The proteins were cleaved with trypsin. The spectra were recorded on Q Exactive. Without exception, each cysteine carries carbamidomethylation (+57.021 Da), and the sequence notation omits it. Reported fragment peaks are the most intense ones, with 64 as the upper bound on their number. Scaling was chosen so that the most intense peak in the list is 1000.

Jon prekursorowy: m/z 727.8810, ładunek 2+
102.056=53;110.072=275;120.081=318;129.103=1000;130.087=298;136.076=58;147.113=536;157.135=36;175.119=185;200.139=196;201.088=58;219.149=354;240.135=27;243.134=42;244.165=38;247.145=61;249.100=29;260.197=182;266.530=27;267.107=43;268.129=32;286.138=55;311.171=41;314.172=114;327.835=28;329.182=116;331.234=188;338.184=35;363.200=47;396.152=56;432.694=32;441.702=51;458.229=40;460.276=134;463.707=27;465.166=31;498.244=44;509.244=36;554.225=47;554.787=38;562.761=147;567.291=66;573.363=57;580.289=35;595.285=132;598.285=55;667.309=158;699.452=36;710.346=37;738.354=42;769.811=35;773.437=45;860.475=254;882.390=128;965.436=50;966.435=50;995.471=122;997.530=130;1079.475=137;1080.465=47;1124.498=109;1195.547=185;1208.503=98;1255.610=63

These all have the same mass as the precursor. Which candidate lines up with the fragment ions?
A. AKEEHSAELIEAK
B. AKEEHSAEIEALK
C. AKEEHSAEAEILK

Choice B, AKEEHSAEIEALK.

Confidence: 0.99
Fragment ions: immonium E = 102.056, immonium H = 110.072, y1-H2O = 129.103, y1-NH3 = 130.087, y1 = 147.113, b2 = 200.139, AE internal = 201.088, EI internal = 243.134, EH-H2O internal = 249.100, y2 = 260.197, EH internal = 267.107, b3-H2O = 311.171, AEI internal = 314.172, b3 = 329.182, y3 = 331.234, EEH internal = 396.152, b8-H2O^2 = 432.694, b8^2 = 441.702, b4 = 458.229, y4 = 460.276, b9^2 = 498.244, y10-H2O^2 = 554.787, b10^2 = 562.761, a5 = 567.291, y5 = 573.363, b5 = 595.285, b11^2 = 598.285, y7 = 773.437, y8 = 860.475, b8 = 882.390, b9 = 995.471, y9 = 997.530, b11 = 1195.547, y11 = 1255.610